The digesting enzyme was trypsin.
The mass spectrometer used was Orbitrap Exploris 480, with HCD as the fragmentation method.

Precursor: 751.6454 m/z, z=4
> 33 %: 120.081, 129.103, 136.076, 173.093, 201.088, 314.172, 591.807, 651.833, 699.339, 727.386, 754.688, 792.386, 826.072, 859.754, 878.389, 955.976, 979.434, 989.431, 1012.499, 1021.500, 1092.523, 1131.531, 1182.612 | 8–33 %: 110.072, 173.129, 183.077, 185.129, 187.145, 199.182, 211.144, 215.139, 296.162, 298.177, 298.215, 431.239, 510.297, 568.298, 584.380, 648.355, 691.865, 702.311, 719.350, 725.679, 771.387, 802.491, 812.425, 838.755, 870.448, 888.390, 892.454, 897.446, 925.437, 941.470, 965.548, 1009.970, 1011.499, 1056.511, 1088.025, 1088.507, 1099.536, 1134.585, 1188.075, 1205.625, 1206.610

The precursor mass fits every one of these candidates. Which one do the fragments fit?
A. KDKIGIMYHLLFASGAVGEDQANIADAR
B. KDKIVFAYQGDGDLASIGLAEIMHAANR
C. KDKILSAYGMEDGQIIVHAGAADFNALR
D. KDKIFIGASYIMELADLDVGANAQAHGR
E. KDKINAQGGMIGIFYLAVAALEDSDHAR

Answer: B, KDKIVFAYQGDGDLASIGLAEIMHAANR.

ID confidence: 0.99
Explained peaks: H immonium at 110.07, F immonium at 120.08, Y immonium at 136.08, int. LAE-H2O at 296.16, int. LAE at 314.17, y4 at 431.24, y5 at 568.30, b5 at 584.38, y11^2+ at 591.81, y12^2+ at 648.36, y13^2+ at 691.87, y6 at 699.34, b13^2+ at 719.35, y14^2+ at 727.39, b7 at 802.49, y7 at 812.43, y8 at 941.47, y19^2+ at 955.98, b8 at 965.55, y20-NH3^2+ at 1011.50, y9 at 1012.50, y21-H2O^2+ at 1092.52, y11 at 1182.61
Probably mixed in: ALLALEDGFVLEGR, charge 2, m/z 751.92; its peaks: b2 at 185.13, b3 at 298.22, y8 at 892.45, y9 at 1021.50, y10 at 1134.59, y11 at 1205.63